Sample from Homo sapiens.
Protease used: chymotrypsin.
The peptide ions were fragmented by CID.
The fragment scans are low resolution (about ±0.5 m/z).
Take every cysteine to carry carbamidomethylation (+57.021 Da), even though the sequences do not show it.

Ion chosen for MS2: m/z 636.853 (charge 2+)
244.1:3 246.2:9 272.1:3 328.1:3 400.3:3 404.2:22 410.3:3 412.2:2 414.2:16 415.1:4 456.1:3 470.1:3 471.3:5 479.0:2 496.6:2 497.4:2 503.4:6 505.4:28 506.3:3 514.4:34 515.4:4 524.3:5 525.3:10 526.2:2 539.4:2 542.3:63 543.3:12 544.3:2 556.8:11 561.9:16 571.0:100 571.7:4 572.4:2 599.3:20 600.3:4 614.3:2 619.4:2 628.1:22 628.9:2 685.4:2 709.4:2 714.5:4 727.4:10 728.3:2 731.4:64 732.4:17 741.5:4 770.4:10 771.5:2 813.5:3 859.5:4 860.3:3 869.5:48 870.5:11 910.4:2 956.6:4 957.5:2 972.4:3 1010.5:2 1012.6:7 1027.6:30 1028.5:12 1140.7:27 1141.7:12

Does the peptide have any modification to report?
No.

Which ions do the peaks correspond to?
y2 +LN 246.2
y4 +SA 404.2
y5 +V 503.4
y7 +PM 731.4
y8 +Q 859.5
y9 +L 972.4
b4 414.2
b5 +Q 542.3
b7 +PM 770.4
b8 +V 869.5
b9 +S 956.6
b10 +A 1027.6
b11 +L 1140.7
b11++ 571.0
b5-H2O 524.3
b5-NH3 525.3
b10++ or a5 514.4
precursor-H2O++ 628.1
b4 isotope 415.1
b5-NH3 isotope 526.2
b5 isotope 543.3
y7 isotope 732.4
b7 isotope 771.5
y8 isotope 860.3
b8 isotope 870.5
b9 isotope 957.5
b10 isotope 1028.5
b11 isotope 1141.7

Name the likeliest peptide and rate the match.
KTALQPMVSALN
Conf.: very strong
Could also be: -

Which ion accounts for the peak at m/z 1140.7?
m/z 1140.7 is labelled b11, which refers to the first 11 residues (KTALQPMVSAL), charge 1+.